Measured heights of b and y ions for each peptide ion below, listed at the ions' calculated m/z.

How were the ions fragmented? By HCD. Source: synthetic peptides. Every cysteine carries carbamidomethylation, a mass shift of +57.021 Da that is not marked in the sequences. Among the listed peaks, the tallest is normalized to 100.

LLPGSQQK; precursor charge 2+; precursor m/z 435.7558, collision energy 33
'147.113': 6 "y_1" / '227.175': 9 "b_2" / '275.171': 5 "y_2" / '322.672': 100 "y_6²⁺"
'403.230': 2 "y_3" / '490.262': 11 "y_4" / '547.283': 44 "y_5" / '644.336': 72 "y_6"

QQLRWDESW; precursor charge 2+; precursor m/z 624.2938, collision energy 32
'205.097': 100 "y_1" / '257.124': 9 "b_2" / '292.129': 69 "y_2" / '522.249': 30 "b_8²⁺"
'526.310': 11 "b_4" / '712.389': 7 "b_5" / '827.416': 32 "b_6" / '878.379': 24 "y_6"
'956.458': 46 "b_7" / '991.463': 55 "y_7" / '1043.490': 31 "b_8" / '1119.522': 7 "y_8"

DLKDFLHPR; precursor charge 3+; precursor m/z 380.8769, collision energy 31
'136.589': 1 "y_2²⁺" / '175.119': 30 "y_1" / '205.119': 14 "y_3²⁺" / '229.118': 3 "b_2"
'261.661': 5 "y_4²⁺" / '272.172': 100 "y_2" / '335.195': 5 "y_5²⁺" / '357.213': 5 "b_3"
'392.709': 11 "y_6²⁺" / '409.231': 47 "y_3" / '456.756': 26 "y_7²⁺" / '472.240': 10 "b_4"
'522.315': 23 "y_4" / '619.309': 9 "b_5" / '669.383': 26 "y_5" / '732.393': 3 "b_6"
'784.410': 34 "y_6"

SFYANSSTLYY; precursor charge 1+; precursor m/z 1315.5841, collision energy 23
'235.108': 1 "b_2" / '345.145': 6 "y_2" / '398.171': 7 "b_3" / '458.229': 3 "y_3"
'469.208': 10 "b_4" / '559.276': 3 "y_4" / '583.251': 21 "b_5" / '646.308': 3 "y_5"
'670.283': 37 "b_6" / '733.340': 9 "y_6" / '757.315': 13 "b_7" / '847.383': 18 "y_7"
'858.363': 29 "b_8" / '918.420': 35 "y_8" / '971.447': 97 "b_9" / '1081.484': 25 "y_9"
'1134.510': 100 "b_10"

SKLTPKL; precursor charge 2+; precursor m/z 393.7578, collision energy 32
'132.102': 17 "y_1" / '216.134': 31 "b_2" / '260.197': 30 "y_2" / '328.211': 2 "b_6²⁺"
'329.218': 11 "b_3" / '350.242': 5 "y_6²⁺" / '357.250': 100 "y_3" / '430.266': 18 "b_4"
'458.297': 29 "y_4" / '571.381': 16 "y_5" / '655.414': 3 "b_6" / '699.476': 1 "y_6"

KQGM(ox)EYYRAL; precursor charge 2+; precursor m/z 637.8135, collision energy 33
'132.102': 14 "y_1" / '203.139': 14 "y_2" / '257.161': 54 "b_2" / '314.182': 11 "b_3"
'359.240': 36 "y_3" / '522.303': 57 "y_4" / '536.748': 21 "b_8²⁺" / '572.266': 11 "b_9²⁺"
'573.766': 7 "y_9²⁺" / '590.260': 4 "b_5" / '685.367': 71 "y_5" / '753.324': 7 "b_6"
'814.409': 50 "y_6" / '961.445': 11 "y_7" / '1018.466': 100 "y_8" / '1146.525': 50 "y_9"

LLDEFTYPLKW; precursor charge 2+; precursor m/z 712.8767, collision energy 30
'205.097': 15 "y_1" / '227.175': 50 "b_2" / '333.192': 49 "y_2" / '342.202': 36 "b_3"
'446.276': 5 "y_3" / '471.245': 13 "b_4" / '543.329': 100 "y_4" / '706.392': 27 "y_5"
'719.361': 4 "b_6" / '807.440': 26 "y_6" / '954.508': 29 "y_7" / '1083.551': 21 "y_8"
'1198.578': 83 "y_9" / '1311.662': 15 "y_10"

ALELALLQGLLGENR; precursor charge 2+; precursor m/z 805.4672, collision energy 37
'175.119': 24 "y_1" / '185.128': 68 "b_2" / '289.162': 38 "y_2" / '314.171': 73 "b_3"
'418.204': 3 "y_3" / '427.255': 31 "b_4" / '475.226': 42 "y_4" / '498.292': 48 "b_5"
'588.310': 32 "y_5" / '611.376': 19 "b_6" / '701.394': 12 "y_6" / '758.416': 100 "y_7"
'886.474': 82 "y_8" / '999.558': 97 "y_9" / '1112.642': 72 "y_10" / '1183.679': 58 "y_11"
'1296.763': 16 "y_12" / '1425.806': 3 "y_13"

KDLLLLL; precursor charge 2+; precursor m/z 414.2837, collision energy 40
'132.102': 90 "y_1" / '244.129': 76 "b_2" / '245.186': 36 "y_2" / '357.213': 100 "b_3"
'470.297': 84 "b_4" / '583.381': 45 "b_5" / '696.465': 4 "b_6"

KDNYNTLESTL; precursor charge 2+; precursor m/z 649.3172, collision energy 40
'132.102': 93 "y_1" / '233.150': 100 "y_2" / '244.129': 23 "b_2" / '318.143': 7 "b_5²⁺"
'320.182': 7 "y_3" / '358.172': 21 "b_3" / '368.667': 14 "b_6²⁺" / '521.235': 35 "b_4"
'635.278': 35 "b_5" / '736.326': 70 "b_6" / '849.410': 28 "b_7" / '978.453': 13 "b_8"

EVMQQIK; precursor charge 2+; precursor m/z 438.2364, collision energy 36
'147.113': 100 "y_1" / '229.118': 13 "b_2" / '260.197': 52 "y_2" / '324.181': 2 "y_5²⁺"
'388.255': 33 "y_3" / '516.314': 44 "y_4" / '647.354': 91 "y_5" / '746.423': 2 "y_6"

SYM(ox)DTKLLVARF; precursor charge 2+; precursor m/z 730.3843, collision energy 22
'166.086': 8 "y_1" / '251.103': 8 "b_2" / '322.187': 15 "y_2" / '393.224': 37 "y_3"
'398.138': 14 "b_3" / '492.293': 43 "y_4" / '513.165': 35 "b_4" / '605.337': 100 "y_10²⁺"
'614.213': 26 "b_5" / '647.845': 84 "b_11²⁺" / '686.868': 13 "y_11²⁺" / '718.461': 73 "y_6"
'742.308': 17 "b_6" / '846.556': 34 "y_7" / '855.392': 26 "b_7" / '947.604': 43 "y_8"
'968.476': 25 "b_8" / '1062.631': 32 "y_9" / '1067.544': 28 "b_9" / '1209.666': 12 "y_10"

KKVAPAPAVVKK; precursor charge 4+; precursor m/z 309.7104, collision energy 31
'129.102': 100 "b_2²⁺" / '147.113': 18 "y_1" / '187.642': 2 "y_3²⁺" / '214.155': 2 "b_4²⁺"
'214.483': 4 "y_6³⁺" / '237.176': 1 "y_4²⁺" / '257.197': 14 "b_2" / '262.681': 5 "b_5²⁺"
'270.513': 10 "y_8³⁺" / '275.208': 34 "y_2" / '298.200': 12 "b_6²⁺" / '321.221': 53 "y_6²⁺"
'346.726': 9 "b_7²⁺" / '356.266': 6 "b_3" / '356.739': 5 "y_7²⁺" / '374.276': 28 "y_3"
'382.245': 1 "b_8²⁺" / '405.266': 3 "y_8²⁺" / '427.303': 10 "b_4" / '473.345': 18 "y_4"
'481.313': 3 "b_10²⁺" / '524.355': 3 "b_5" / '544.382': 28 "y_5" / '595.393': 12 "b_6"
'641.434': 26 "y_6" / '712.472': 8 "y_7" / '763.482': 2 "b_8"

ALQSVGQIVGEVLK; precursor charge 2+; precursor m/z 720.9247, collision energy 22
'147.113': 6 "y_1" / '185.128': 7 "b_2" / '260.197': 7 "y_2" / '313.187': 20 "b_3"
'359.265': 8 "y_3" / '400.219': 11 "b_4" / '488.308': 5 "y_4" / '499.287': 21 "b_5"
'545.329': 23 "y_5" / '556.309': 5 "b_6" / '628.864': 44 "y_12²⁺" / '644.398': 17 "y_6"
'684.367': 5 "b_7" / '685.406': 3 "y_13²⁺" / '757.482': 10 "y_7" / '797.452': 8 "b_8"
'885.540': 10 "y_8" / '896.520': 9 "b_9" / '942.562': 100 "y_9" / '953.541': 2 "b_10"
'1041.630': 12 "y_10" / '1082.584': 3 "b_11" / '1128.662': 28 "y_11" / '1181.652': 3 "b_12"
'1256.721': 3 "y_12" / '1294.737': 3 "b_13"